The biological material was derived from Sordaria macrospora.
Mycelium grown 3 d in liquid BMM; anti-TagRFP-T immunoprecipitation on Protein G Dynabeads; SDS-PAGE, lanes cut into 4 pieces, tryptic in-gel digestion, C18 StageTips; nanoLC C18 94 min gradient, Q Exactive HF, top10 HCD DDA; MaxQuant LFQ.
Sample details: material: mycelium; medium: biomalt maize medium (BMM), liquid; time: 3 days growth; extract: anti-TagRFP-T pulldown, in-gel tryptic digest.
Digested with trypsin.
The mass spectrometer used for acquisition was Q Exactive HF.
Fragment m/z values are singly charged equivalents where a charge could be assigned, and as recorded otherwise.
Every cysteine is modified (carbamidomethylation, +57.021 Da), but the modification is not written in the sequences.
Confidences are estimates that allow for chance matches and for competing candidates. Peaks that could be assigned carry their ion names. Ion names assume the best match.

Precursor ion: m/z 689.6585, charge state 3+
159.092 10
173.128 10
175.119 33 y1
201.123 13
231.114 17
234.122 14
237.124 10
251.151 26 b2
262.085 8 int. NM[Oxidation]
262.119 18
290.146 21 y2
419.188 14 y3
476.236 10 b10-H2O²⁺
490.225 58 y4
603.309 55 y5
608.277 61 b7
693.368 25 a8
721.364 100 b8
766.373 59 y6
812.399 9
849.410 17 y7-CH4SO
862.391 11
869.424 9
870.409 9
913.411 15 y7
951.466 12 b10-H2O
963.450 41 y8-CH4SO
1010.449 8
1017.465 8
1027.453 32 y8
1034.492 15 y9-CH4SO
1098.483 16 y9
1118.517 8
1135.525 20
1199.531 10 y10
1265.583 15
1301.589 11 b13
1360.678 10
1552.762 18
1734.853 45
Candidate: LHGGDAGIFTANM[Oxidation]YLAEDR
ID confidence: 0.99
Mods: oxidation on M13; Formula: C89H135N25O30S; Calculated monoisotopic mass: 2065.9527 Da; Matched intensity: 71%; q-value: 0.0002; Protein's organism: Sordaria macrospora; Observed mass: 2065.954 Da; Residues the ladder does not order: L1-H2, G3-G7